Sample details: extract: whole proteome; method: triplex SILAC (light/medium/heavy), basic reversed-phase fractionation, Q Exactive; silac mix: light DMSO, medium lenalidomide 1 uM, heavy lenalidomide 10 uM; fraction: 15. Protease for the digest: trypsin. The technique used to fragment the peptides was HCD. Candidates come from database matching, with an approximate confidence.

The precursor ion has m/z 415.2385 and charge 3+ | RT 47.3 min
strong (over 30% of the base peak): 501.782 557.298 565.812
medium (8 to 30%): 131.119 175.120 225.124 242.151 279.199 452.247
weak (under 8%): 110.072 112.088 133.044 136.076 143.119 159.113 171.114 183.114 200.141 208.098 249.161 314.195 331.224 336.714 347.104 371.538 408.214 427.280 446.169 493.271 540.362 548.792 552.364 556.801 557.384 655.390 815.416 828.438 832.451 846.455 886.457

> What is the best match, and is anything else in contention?
#1 LQVAC(+57.02)DLLRR (99%)

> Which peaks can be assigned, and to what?
immonium R-NH3 112.09; immonium C(cam) 133.04; VA-CO internal 143.12; VA internal 171.11; y1 175.12; b2-NH3 225.12; b2 242.15; y4^2 279.20; y2-NH3 314.20; y2 331.22; y5^2 336.71; AC(+57.02)D internal 347.10; y6-NH3^2 408.21; y3-NH3 427.28; y7^2 452.25; y8-NH3^2 493.27; y8^2 501.78; y4-NH3 540.36; y9-H2O^2 556.80; y9-NH3^2 557.30; y9^2 565.81; y5-NH3 655.39; y6 832.45; y7-NH3 886.46

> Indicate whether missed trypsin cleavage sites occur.
1 altogether: after R9.

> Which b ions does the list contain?
b2.